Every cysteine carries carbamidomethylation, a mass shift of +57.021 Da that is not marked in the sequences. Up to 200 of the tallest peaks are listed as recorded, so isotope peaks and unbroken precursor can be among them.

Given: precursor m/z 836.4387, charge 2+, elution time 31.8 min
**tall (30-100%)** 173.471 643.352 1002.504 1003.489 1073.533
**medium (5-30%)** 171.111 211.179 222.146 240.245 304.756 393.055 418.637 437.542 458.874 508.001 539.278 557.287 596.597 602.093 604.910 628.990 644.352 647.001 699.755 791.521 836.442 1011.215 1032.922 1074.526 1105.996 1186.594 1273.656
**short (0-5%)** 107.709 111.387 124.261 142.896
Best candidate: LGLDSLAPFDPK(gg)ER (90%)
Modifications: a diglycine remnant of ubiquitin on K12; Chemical formula: C74H118N20O24; Calculated monoisotopic mass: 1670.8628 Da; Mass error: +0.0 ppm; Share of listed intensity explained: 48%; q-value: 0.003; Species: Mus musculus; Neutral mass: 1670.863 Da
Identified fragments: 643.352 y4 | 1002.504 y7 | 1073.533 y8 | 1273.656 y10 | 171.111 b2 | 836.442 p(2+) | 644.352 y4 iso1

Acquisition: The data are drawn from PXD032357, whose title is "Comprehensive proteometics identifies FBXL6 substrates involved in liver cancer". In terms of species, the sample is from Mus musculus. Protease used: trypsin. The mass spectrometer used was Orbitrap Fusion, with HCD as the fragmentation method.